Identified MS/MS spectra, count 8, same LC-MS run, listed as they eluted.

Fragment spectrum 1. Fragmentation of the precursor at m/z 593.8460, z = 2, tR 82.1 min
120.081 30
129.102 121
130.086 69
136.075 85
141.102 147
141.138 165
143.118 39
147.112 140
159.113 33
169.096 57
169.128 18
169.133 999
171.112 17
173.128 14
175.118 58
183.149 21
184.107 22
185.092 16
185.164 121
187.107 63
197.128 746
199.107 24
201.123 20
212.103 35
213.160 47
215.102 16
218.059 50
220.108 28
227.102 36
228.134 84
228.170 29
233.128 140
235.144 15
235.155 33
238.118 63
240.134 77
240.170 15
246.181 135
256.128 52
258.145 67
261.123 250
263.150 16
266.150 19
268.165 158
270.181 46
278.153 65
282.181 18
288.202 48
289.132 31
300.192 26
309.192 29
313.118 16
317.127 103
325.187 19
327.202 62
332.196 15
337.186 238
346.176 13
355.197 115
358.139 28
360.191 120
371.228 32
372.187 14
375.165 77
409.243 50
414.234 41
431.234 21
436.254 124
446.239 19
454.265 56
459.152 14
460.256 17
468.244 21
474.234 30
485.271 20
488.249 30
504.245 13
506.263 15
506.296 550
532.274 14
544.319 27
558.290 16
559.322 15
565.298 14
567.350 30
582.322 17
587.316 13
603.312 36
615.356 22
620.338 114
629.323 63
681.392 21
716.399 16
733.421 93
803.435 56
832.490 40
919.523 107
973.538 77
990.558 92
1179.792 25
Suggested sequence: [+26.0157]-VAASVLNPYVK [90%]
Calculated mass: 1185.6758 Da
Error: +1.4 ppm
Matched peaks:
147.11	y1
246.18	y2
409.24	y3
506.30	y4
620.34	y5
733.42	y6
832.49	y7
919.52	y8
990.56	y9
197.13	b2
268.17	b3
355.20	b4
454.27	b5
567.35	b6
681.39	b7
129.10	y1-H2O
130.09	y1-NH3
228.17	y2-H2O
603.31	y5-NH3
716.40	y6-NH3
973.54	y9-NH3
337.19	b4-H2O
436.25	b5-H2O
169.13	a2
240.17	a3
327.20	a4
159.11	internal SV-CO
169.10	internal SV-H2O
184.11	internal NP-CO
185.16	internal VL-CO
187.11	internal SV
212.10	internal NP
213.16	internal VL
228.13	internal LN
233.13	internal PY-CO
240.13	internal ASV-H2O
258.15	internal ASV
261.12	internal PY
282.18	internal SVL-H2O
300.19	internal SVL
325.19	internal LNP
360.19	internal PYV
371.23	internal ASVL
375.17	internal NPY
414.23	internal SVLN
474.23	internal NPYV
488.25	internal LNPY
136.08	imm Y

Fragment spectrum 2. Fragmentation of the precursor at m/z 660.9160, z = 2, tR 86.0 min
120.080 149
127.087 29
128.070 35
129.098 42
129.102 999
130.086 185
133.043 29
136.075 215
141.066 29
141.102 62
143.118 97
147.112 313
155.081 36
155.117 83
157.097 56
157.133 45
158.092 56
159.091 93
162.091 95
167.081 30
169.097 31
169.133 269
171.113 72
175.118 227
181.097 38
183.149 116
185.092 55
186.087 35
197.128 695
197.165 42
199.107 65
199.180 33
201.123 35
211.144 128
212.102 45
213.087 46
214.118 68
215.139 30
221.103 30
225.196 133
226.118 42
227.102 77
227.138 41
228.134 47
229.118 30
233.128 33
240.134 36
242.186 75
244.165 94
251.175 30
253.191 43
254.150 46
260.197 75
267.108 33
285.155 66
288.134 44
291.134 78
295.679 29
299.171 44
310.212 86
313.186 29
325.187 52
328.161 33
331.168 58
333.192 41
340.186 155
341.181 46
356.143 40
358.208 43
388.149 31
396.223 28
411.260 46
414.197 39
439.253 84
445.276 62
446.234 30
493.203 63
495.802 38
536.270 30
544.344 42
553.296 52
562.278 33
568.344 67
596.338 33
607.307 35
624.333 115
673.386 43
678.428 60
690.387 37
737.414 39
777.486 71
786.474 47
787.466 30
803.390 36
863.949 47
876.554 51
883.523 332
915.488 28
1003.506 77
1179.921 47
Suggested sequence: [+26.0157]-LGLKPLEVNAIK [85%]
Calculated mass: 1319.8177 Da
Error: -0.2 ppm
Matched peaks:
147.11	y1
260.20	y2
445.28	y4
544.34	y5
673.39	y6
786.47	y7
883.52	y8
197.13	b2
310.21	b3
777.49	b7
876.55	b8
495.80	b9^2
129.10	y1-H2O
130.09	y1-NH3
242.19	y2-H2O
169.13	a2
285.16	internal VNA
299.17	internal NAI
340.19	internal PLE
414.20	internal EVNA
439.25	internal PLEV
553.30	internal PLEVN
624.33	internal PLEVNA

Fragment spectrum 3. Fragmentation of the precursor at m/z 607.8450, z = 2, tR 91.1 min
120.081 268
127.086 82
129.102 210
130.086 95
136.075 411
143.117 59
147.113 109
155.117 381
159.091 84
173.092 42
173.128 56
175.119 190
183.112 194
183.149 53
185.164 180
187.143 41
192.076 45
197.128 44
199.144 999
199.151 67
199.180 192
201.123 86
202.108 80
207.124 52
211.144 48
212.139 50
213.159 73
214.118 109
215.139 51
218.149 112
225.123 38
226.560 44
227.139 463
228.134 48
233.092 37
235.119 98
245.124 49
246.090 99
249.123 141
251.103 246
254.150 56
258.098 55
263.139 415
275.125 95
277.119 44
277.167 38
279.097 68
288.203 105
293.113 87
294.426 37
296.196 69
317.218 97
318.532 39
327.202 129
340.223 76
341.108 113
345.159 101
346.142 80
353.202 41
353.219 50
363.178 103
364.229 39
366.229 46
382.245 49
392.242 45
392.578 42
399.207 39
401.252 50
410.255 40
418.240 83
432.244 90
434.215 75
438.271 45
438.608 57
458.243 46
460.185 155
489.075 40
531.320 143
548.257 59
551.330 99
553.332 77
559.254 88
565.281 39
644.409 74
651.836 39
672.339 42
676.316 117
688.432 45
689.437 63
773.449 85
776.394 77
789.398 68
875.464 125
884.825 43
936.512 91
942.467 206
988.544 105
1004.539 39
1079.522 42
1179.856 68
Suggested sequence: [+26.0157]-TVIVNMVDVAK [85%]
Calculated mass: 1213.6740 Da
Error: +1.2 ppm
Matched peaks:
147.11	y1
218.15	y2
317.22	y3
432.24	y4
776.39	y7
875.46	y8
988.54	y9
227.14	b2
340.22	b3
553.33	b5
129.10	y1-H2O
130.09	y1-NH3
201.12	y2-NH3
199.14	a2
327.20	internal IVN
345.16	internal VNM
346.14	internal MVD
458.24	internal IVNM
460.19	internal NMVD

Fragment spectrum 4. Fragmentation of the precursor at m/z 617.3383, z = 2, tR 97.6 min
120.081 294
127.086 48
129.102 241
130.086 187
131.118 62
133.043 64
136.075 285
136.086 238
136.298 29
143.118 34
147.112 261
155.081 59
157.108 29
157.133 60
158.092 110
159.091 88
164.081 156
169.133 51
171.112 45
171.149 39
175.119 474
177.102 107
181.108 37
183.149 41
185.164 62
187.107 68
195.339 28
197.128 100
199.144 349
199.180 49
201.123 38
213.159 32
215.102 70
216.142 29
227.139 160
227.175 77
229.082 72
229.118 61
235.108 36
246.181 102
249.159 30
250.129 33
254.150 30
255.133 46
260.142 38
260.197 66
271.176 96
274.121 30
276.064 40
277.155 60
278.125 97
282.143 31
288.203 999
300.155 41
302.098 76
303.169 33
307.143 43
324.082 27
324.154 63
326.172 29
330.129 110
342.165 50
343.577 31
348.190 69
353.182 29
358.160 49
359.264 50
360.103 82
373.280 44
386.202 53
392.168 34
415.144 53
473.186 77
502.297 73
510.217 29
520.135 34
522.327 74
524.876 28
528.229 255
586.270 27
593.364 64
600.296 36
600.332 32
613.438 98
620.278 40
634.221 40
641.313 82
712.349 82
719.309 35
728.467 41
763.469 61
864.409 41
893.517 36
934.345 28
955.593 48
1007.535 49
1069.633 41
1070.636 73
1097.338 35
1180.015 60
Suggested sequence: [+26.0157]-ISDEGIAYLVK [90%]
Calculated mass: 1232.6653 Da
Error: -2.6 ppm
Matched peaks:
147.11	y1
246.18	y2
359.26	y3
522.33	y4
593.36	y5
763.47	y7
1007.54	y9
227.14	b2
342.17	b3
528.23	b5
641.31	b6
712.35	b7
129.10	y1-H2O
130.09	y1-NH3
324.15	b3-H2O
510.22	b5-H2O
199.14	a2
282.14	internal EGI-H2O
300.16	internal EGI
302.10	internal DEG
348.19	internal IAY
136.08	imm Y

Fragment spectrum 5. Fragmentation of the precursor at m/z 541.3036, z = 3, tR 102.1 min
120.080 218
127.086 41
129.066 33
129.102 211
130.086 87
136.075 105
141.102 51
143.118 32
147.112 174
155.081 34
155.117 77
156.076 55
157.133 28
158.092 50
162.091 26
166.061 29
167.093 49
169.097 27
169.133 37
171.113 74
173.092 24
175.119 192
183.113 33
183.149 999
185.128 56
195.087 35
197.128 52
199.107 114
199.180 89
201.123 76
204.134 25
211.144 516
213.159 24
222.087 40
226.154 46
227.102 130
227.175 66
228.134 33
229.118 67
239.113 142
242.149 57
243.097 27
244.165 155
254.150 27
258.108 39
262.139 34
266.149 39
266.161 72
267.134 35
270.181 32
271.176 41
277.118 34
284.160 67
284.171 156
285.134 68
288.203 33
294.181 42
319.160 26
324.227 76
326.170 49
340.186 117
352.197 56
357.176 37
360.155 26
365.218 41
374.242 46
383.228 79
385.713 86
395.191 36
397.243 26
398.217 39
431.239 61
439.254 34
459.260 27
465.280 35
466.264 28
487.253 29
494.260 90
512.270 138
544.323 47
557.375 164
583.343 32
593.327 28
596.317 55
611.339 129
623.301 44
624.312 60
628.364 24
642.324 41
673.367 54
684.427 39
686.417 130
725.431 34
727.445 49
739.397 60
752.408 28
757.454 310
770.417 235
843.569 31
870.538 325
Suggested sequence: [+26.0157]-EKVEVQLPELFHK [90%]
Calculated mass: 1620.8875 Da
Error: +0.9 ppm
Matched peaks:
147.11	y1
284.17	y2
431.24	y3
544.32	y4
673.37	y5
770.42	y6
385.71	y6^2
284.16	b2
383.23	b3
512.27	b4
611.34	b5
739.40	b6
129.10	y1-H2O
130.09	y1-NH3
266.16	y2-H2O
752.41	y6-H2O
266.15	b2-H2O
267.13	b2-NH3
365.22	b3-H2O
183.11	b3-H2O^2
494.26	b4-H2O
593.33	b5-H2O
466.26	b8-H2O^2
583.34	a5
340.19	internal LPE
357.18	internal EVQ
398.22	internal LFH
487.25	internal PELF
624.31	internal PELFH
120.08	imm F

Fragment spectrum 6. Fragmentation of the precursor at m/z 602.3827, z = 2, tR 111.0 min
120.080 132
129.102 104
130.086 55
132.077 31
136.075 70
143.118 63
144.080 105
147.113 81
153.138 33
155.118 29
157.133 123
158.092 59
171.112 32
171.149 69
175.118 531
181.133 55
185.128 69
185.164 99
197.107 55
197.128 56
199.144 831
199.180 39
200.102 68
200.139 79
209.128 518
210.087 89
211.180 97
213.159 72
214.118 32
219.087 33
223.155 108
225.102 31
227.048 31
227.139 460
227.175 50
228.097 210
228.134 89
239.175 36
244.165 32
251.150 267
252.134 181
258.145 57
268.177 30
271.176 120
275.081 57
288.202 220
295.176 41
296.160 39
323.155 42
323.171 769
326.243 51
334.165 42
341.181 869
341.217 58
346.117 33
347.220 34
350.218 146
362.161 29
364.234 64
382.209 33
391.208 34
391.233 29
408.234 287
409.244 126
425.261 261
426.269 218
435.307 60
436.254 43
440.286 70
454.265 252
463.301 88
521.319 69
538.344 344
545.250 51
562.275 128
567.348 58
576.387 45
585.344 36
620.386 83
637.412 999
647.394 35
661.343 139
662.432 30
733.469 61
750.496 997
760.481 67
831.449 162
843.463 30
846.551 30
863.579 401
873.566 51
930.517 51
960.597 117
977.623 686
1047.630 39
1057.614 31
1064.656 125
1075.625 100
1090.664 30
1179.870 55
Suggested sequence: [+26.0157]-ISNLIVLHLR [90%]
Calculated mass: 1202.7499 Da
Error: +0.8 ppm
Matched peaks:
175.12	y1
288.20	y2
425.26	y3
538.34	y4
637.41	y5
750.50	y6
863.58	y7
977.62	y8
1064.66	y9
227.14	b2
341.18	b3
454.27	b4
567.35	b5
158.09	y1-NH3
271.18	y2-NH3
408.23	y3-NH3
521.32	y4-NH3
620.39	y5-NH3
733.47	y6-NH3
846.55	y7-NH3
960.60	y8-NH3
1047.63	y9-NH3
209.13	b2-H2O
323.17	b3-H2O
436.25	b4-H2O
199.14	a2
426.27	a4
185.16	internal IV-CO
199.18	internal LI-CO
200.14	internal NL-CO
213.16	internal IV
223.16	internal LH-CO
227.18	internal LI
228.13	internal NL
251.15	internal LH
326.24	internal LIV
341.22	internal NLI
350.22	internal VLH
364.23	internal LHL
440.29	internal NLIV
463.30	internal IVLH

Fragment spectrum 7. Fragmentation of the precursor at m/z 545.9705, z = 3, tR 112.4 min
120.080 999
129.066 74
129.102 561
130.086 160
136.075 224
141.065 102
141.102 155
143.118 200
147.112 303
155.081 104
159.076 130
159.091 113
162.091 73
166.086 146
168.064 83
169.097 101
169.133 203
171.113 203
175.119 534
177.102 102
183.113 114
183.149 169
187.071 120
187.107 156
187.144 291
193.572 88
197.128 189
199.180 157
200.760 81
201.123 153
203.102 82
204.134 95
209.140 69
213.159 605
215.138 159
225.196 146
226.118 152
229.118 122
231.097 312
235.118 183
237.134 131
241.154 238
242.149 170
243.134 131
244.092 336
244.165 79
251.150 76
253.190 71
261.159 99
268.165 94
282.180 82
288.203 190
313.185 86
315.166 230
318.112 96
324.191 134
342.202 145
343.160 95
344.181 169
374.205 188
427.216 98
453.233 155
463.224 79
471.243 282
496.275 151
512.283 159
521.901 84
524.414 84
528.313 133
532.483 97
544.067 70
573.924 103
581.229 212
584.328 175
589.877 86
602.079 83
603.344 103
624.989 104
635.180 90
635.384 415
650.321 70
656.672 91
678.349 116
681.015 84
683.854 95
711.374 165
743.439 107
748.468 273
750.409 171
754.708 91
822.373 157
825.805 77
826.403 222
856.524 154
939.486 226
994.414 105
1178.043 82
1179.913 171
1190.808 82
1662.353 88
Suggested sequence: [+26.0157]-TLTELILDAQEHVK [85%]
Calculated mass: 1634.8879 Da
Error: +1.1 ppm
Matched peaks:
147.11	y1
512.28	y4
711.37	y6
826.40	y7
939.49	y8
241.15	b2
342.20	b3
471.24	b4
584.33	b5
129.10	y1-H2O
130.09	y1-NH3
324.19	b3-H2O
453.23	b4-H2O
213.16	a2

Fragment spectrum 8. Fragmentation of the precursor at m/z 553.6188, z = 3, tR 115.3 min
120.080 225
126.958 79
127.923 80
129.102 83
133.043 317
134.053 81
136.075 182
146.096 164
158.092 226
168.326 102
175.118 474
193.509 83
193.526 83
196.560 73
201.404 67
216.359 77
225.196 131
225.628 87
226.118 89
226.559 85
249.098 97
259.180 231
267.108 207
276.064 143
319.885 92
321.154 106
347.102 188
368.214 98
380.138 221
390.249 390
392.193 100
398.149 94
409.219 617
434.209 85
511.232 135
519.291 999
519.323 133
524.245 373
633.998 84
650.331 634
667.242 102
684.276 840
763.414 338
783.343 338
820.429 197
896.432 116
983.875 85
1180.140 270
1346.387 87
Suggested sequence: [+26.0157]-LLHEMILVC[+57.0215]DAYR [90%]
Calculated mass: 1657.8320 Da
Error: +1.5 ppm
Matched peaks:
175.12	y1
409.22	y3
524.25	y4
684.28	y5
783.34	y6
896.43	y7
390.25	b3
519.29	b4
650.33	b5
763.41	b6
158.09	y1-NH3
321.15	y2-NH3
392.19	y3-NH3
667.24	y5-NH3
225.20	a2
249.10	internal HE-H2O
267.11	internal HE
276.06	internal C[+57.0215]D
347.10	internal C[+57.0215]DA
380.14	internal HEM-H2O
398.15	internal HEM
511.23	internal LHEM
133.04	imm C(cam)
136.08	imm Y

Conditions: The origin of the sample is Homo sapiens. The study characterises S656, a molecular glue degrader that drives CRL4-dependent degradation of cyclin K, found in a phenotypic screen of primary acute myeloid leukemia specimens. Whole-proteome mass spectrometry compared OCI-AML5 cells treated for 5 hours with 8 µM S656 or DMSO vehicle in biological triplicate. Proteolysis: trypsin. Note that the data were acquired on Q Exactive HF with HCD fragmentation.